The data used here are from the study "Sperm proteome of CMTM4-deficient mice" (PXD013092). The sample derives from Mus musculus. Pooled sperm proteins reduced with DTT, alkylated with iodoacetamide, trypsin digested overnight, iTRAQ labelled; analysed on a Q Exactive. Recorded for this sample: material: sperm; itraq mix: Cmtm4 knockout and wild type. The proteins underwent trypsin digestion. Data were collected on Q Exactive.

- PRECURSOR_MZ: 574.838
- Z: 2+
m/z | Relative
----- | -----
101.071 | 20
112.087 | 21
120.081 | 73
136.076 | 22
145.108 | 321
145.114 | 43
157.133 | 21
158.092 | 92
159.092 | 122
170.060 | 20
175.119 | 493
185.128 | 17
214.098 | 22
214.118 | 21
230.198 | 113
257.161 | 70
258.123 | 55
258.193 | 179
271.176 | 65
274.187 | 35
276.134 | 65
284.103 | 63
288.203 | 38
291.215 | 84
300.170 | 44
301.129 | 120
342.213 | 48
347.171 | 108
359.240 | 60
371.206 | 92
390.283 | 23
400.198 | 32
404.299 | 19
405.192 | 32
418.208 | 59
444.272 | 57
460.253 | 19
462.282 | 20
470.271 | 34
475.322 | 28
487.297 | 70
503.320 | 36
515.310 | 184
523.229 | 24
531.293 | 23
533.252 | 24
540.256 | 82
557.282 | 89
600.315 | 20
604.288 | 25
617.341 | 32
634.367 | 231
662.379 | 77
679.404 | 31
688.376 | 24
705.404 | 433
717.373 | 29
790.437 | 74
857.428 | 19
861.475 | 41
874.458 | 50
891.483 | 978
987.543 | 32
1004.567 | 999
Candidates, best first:
1. [iTRAQ4plex]-LWAFQALR, 99%
PTMs: an iTRAQ 4-plex tag on the N-terminus | Share of listed intensity explained: 67% | Bonds covered: 7 of 7 | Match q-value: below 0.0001 | Source protein: GDH/6PGL endoplasmic bifunctional protein (H6pd, Q8CFX1) | Observed mass: 1147.661 Da
Fragment assignments:
ion	m/z
Imm-Q	101.071
Imm-R-NH3	112.087
Imm-F	120.081
whole tag	145.108
int AL-CO	157.133
y(1)-NH3	158.092
Imm-W	159.092
y(1)	175.119
int AL	185.128
a(1)	230.198
int WA	258.123
b(1)	258.193
y(2)-NH3	271.176
int FQ	276.134
y(2)	288.203
y(3)-NH3	342.213
int AFQ	347.171
y(3)	359.240
int WAF	405.192
int AFQA	418.208
b(2)	444.272
int FQAL	460.253
y(4)-NH3	470.271
y(4)	487.297
b(3)	515.310
int WAFQ	533.252
y(5)-NH3	617.341
y(5)	634.367
b(4)	662.379
y(6)-NH3	688.376
y(6)	705.404
b(5)	790.437
b(6)	861.475
y(7)-NH3	874.458
y(7)	891.483